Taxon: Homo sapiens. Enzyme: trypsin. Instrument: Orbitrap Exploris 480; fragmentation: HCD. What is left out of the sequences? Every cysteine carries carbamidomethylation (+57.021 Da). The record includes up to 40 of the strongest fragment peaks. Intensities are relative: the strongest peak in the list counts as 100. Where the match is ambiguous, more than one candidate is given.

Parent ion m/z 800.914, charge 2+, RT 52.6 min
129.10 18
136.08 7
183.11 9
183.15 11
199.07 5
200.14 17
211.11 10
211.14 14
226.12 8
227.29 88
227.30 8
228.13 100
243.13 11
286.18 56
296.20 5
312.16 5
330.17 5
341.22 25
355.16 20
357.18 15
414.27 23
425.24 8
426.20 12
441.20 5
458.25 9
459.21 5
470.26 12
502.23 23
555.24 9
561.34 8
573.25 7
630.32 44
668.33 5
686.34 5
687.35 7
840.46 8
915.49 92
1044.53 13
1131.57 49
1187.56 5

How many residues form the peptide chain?
The peptide has 14 residues.

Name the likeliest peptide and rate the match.
INLESEPQEFKPIG
Confidence: 0.99

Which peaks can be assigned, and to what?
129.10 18 ?
136.08 7 ?
183.11 9 ?
183.15 11 int PI-CO
199.07 5 ?
200.14 17 a2
211.11 10 b2-NH3
211.14 14 int PI
226.12 8 int PQ
227.29 88 ?
227.30 8 ?
228.13 100 b2
243.13 11 int LE
286.18 56 y3
296.20 5 ?
312.16 5 int LES-H2O
330.17 5 int LES
341.22 25 b3
355.16 20 int EPQ
357.18 15 int NLE
414.27 23 y4
425.24 8 ?
426.20 12 ?
441.20 5 ?
458.25 9 y8^2+
459.21 5 int LESE
470.26 12 b4
502.23 23 int PQEF
555.24 9 ?
561.34 8 y5
573.25 7 ?
630.32 44 int PQEFK
668.33 5 b6-H2O
686.34 5 b6
687.35 7 y12^2+
840.46 8 ?
915.49 92 y8
1044.53 13 y9
1131.57 49 y10
1187.56 5 b10